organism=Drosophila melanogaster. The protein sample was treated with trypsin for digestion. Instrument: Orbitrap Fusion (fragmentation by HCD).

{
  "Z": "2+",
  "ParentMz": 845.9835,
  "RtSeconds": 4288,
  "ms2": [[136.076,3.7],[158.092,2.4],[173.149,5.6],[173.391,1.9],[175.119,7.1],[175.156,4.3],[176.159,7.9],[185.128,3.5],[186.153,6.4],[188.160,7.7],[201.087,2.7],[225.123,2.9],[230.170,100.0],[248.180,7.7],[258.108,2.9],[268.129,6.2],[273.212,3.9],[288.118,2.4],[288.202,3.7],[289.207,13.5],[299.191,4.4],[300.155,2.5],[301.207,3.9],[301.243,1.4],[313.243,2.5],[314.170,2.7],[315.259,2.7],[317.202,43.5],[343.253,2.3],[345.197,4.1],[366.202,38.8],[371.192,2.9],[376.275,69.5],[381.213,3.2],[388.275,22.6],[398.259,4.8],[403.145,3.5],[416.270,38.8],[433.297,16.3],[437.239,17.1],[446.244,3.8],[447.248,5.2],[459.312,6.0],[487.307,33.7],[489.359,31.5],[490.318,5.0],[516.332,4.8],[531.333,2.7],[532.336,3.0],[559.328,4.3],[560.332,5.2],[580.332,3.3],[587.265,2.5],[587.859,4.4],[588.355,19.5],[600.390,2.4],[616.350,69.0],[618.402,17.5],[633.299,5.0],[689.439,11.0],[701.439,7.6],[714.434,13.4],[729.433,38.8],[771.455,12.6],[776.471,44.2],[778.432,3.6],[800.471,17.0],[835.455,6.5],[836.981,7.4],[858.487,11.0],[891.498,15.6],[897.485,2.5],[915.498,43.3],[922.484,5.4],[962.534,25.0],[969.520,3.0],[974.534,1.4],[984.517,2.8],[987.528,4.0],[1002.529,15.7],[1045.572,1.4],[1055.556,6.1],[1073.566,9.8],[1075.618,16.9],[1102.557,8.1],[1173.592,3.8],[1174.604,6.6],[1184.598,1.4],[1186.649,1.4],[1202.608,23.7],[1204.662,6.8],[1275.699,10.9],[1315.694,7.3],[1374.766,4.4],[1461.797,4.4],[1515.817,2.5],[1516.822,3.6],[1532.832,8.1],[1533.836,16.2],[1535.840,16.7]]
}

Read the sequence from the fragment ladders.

The neutral mass calculated from the precursor m/z 845.9835 and charge 2+ is 1689.952 Da.

Reading from the C-terminal end, the y series starts at water plus a proton (19.018):
y1 376.275: +357.257 = K(+229.16)
y2 489.359: +113.084 = L/I
y3 618.402: +129.043 = E
y4 689.439: +71.037 = A
y5 776.471: +87.032 = S
y6 891.498: +115.027 = D
y7 962.534: +71.036 = A
y8 1075.618: +113.084 = L/I
y9 1204.662: +129.044 = E
y10 1275.699: +71.037 = A
y11 1374.766: +99.067 = V
Delta (MH+ - last y): 316.19 = S with the terminal +229.16

b series read N-terminus first; origin at a proton (1.007):
b1 317.202: +316.195 = S with the terminal +229.16
b2 416.270: +99.068 = V
b3 487.307: +71.037 = A
b4 616.350: +129.043 = E
b5 729.433: +113.083 = L/I
b6 800.471: +71.038 = A
b7 915.498: +115.027 = D
b8 1002.529: +87.031 = S
b9 1073.566: +71.037 = A
b10 1202.608: +129.042 = E
b11 1315.694: +113.086 = L/I
What is left from the last b ion to MH+ less water: 357.26 = K(+229.16)

Assigned peptide [TMT6plex]-SVAELADSAEIK[TMT6plex], theoretical mass 1689.955 Da. Telling L from I takes more than these masses.

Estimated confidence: firm
What each peak is:
* 376.28 = y1+ +K[TMT6plex]
* 489.36 = y2+ +I
* 618.40 = y3+ +E
* 689.44 = y4+ +A
* 776.47 = y5+ +S
* 891.50 = y6+ +D
* 962.53 = y7+ +A
* 1075.62 = y8+ +L
* 1204.66 = y9+ +E
* 1275.70 = y10+ +A
* 1374.77 = y11+ +V
* 317.20 = b1+ +[TMT6plex]-S
* 416.27 = b2+ +V
* 487.31 = b3+ +A
* 616.35 = b4+ +E
* 729.43 = b5+ +L
* 800.47 = b6+ +A
* 915.50 = b7+ +D
* 1002.53 = b8+ +S
* 1073.57 = b9+ +A
* 1202.61 = b10+ +E
* 1315.69 = b11+ +I
* 600.39 = y3-H2O+
* 1186.65 = y9-H2O+
* 398.26 = b2-H2O+
* 897.49 = b7-H2O+
* 984.52 = b8-H2O+
* 1055.56 = b9-H2O+
* 1184.60 = b10-H2O+
* 289.21 = a1+
* 388.28 = a2+
* 459.31 = a3+
* 588.36 = a4+
* 701.44 = a5+
* 974.53 = a8+
* 1045.57 = a9+
* 836.98 = precursor-H2O++
* 185.13 = internal LA
* 201.09 = internal AE
* 288.12 = internal SAE
* 300.16 = internal VAE
* 314.17 = internal AEL
* 403.15 = internal DSAE
* 230.17 = intact tag